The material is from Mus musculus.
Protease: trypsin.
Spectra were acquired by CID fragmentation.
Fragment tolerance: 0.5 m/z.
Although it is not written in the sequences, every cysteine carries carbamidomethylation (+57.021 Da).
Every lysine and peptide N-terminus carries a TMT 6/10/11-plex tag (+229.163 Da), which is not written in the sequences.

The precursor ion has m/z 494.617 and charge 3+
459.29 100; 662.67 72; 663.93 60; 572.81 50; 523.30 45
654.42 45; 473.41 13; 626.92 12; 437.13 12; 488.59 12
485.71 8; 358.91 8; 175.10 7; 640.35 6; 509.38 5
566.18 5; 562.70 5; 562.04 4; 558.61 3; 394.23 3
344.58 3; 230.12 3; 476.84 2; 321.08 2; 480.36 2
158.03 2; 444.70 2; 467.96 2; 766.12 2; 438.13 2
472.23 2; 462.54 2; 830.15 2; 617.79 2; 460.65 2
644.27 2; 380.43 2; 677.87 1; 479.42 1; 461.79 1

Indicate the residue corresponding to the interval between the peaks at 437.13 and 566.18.
Here the gap is 129.05, a match for glutamate (E) with its residue mass of 129.04.

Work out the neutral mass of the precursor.
By the relation M = (m/z − 1.00728) × 3, M is 1480.829 Da.

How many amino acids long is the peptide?
Length: 8 residues.

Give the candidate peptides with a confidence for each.
EKAEEVYR
How sure: very high

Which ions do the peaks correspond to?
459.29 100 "?"; 662.67 72 "?"; 663.93 60 "?"; 572.81 50 "b6^2"; 523.30 45 "b5^2"
654.42 45 "b7^2"; 473.41 13 "?"; 626.92 12 "?"; 437.13 12 "y3"; 488.59 12 "parent-18^3"
485.71 8 "?"; 358.91 8 "b2^2 or b1"; 175.10 7 "y1"; 640.35 6 "?"; 509.38 5 "?"
566.18 5 "y4"; 562.70 5 "?"; 562.04 4 "?"; 558.61 3 "?"; 394.23 3 "b3^2"
344.58 3 "?"; 230.12 3 "?"; 476.84 2 "?"; 321.08 2 "y2-17"; 480.36 2 "?"
158.03 2 "y1-17"; 444.70 2 "?"; 467.96 2 "?"; 766.12 2 "y6"; 438.13 2 "y3 iso1"
472.23 2 "?"; 462.54 2 "?"; 830.15 2 "?"; 617.79 2 "?"; 460.65 2 "?"
644.27 2 "?"; 380.43 2 "?"; 677.87 1 "?"; 479.42 1 "?"; 461.79 1 "?"